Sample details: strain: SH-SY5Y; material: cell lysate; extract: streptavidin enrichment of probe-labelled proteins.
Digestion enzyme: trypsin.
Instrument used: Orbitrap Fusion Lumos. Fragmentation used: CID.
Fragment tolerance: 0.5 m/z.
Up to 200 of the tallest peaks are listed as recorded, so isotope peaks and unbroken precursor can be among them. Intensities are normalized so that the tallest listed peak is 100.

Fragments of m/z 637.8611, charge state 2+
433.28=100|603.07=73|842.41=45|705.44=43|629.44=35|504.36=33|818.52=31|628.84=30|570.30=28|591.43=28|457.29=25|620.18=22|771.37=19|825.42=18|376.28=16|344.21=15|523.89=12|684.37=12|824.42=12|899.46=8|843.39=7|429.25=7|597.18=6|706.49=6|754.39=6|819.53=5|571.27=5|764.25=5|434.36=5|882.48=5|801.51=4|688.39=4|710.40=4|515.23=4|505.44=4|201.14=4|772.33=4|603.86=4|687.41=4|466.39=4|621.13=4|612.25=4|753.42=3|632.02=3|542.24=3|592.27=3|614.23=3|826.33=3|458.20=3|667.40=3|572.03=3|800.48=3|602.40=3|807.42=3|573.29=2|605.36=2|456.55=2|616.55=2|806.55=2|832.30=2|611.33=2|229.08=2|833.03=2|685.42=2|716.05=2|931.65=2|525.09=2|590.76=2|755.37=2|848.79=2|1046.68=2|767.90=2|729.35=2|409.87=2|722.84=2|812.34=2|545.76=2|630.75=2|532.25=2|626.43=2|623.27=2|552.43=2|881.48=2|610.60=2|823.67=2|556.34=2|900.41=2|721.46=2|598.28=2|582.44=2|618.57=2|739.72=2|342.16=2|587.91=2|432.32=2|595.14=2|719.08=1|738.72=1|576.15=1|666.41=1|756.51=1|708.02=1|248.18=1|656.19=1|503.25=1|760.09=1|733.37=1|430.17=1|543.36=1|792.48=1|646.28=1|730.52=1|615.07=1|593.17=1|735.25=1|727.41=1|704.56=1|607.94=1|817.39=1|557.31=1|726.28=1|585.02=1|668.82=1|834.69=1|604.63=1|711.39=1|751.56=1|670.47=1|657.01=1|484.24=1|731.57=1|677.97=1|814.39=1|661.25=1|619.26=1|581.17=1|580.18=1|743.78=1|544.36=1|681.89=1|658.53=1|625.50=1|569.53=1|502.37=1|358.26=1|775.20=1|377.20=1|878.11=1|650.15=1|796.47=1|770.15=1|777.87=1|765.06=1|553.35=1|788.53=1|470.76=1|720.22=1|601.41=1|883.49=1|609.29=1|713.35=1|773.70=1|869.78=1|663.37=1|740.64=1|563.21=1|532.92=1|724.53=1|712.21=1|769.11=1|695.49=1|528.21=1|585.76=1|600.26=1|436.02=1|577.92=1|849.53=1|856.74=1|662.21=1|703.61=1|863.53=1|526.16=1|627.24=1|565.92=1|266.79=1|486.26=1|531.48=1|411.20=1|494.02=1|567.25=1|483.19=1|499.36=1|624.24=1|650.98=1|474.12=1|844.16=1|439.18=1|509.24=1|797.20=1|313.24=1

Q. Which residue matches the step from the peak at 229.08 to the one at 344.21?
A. Spacing 115.13 -> aspartate (D), residue mass 115.03.

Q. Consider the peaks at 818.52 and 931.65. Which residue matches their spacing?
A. The residue matching the gap of 113.13 is leucine or isoleucine (L/I), residue mass 113.08.

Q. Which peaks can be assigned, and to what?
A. y1 +K[TMT6plex] = 376.28; y2 +G = 433.28; y3 +A = 504.36; y4 +S = 591.43; y5 +N = 705.44; y6 +L = 818.52; y7 +I = 931.65; y8 +D = 1046.68; y8²⁺ = 523.89; b2 +DI = 229.08; b3 +D = 344.21; b4 +I = 457.29; b5 +L = 570.30; b6 +N = 684.37; b7 +S = 771.37; b8 +A = 842.41; b9 +G = 899.46; y5-H2O = 687.41; y5-NH3 = 688.39; y6-H2O = 800.48; y6-NH3 = 801.51; b6-NH3 = 667.40; b7-H2O = 753.42; b7-NH3 = 754.39; b8-H2O = 824.42; b8-NH3 = 825.42; b9-NH3 = 882.48; a2 = 201.14; a4 = 429.25; precursor-H2O²⁺ = 628.84; y1 iso1 = 377.20; y2 iso1 = 434.36; b4 iso1 = 458.20; y3 iso1 = 505.44; b5 iso1 = 571.27; y4 iso1 = 592.27; b6 iso1 = 685.42; y5 iso1 = 706.49; b7-NH3 iso1 = 755.37; b7 iso1 = 772.33; y6 iso1 = 819.53; b8-NH3 iso1 = 826.33; b8 iso1 = 843.39; b9-NH3 iso1 = 883.49; b9 iso1 = 900.41

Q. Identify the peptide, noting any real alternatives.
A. DIDILNSAGK[TMT6plex]
Confidence in the match: almost certain, 99%

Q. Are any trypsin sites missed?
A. None were missed.

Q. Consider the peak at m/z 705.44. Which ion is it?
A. m/z 705.44 represents y5, namely the last 5 residues (NSAGK), charge 1+.